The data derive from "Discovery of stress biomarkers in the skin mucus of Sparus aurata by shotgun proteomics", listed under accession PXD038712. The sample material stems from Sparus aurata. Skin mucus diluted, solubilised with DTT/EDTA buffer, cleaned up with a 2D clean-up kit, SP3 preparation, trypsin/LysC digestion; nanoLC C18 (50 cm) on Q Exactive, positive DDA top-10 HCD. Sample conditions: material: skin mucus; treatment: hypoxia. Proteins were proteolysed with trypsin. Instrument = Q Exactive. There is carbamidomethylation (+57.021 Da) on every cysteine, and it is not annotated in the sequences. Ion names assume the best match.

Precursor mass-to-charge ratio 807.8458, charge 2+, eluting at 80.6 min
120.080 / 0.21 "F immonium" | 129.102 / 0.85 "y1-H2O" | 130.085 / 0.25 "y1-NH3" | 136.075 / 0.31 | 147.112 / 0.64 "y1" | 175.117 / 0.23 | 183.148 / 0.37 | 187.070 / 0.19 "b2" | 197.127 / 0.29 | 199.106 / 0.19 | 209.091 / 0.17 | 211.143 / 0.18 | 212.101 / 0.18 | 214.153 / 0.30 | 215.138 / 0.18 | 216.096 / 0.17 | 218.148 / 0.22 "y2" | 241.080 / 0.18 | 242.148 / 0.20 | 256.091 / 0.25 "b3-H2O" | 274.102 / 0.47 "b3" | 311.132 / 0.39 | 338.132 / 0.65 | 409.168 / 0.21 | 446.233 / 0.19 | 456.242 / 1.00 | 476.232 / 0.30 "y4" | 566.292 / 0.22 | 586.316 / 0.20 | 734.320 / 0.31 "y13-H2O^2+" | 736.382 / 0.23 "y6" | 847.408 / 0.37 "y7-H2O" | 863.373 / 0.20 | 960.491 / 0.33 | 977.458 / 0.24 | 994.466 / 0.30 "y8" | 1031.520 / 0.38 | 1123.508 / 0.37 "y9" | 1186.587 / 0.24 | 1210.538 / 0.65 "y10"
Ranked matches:
- EGSMSEEEFIEEAK - near certain
Modifications: none; Formula: C67H103N15O29S; Bonds covered: 9 of 13; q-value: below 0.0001; Protein: Tyrosine-protein kinase (BTK, A0A671X8D5); Measured neutral mass: 1613.677 Da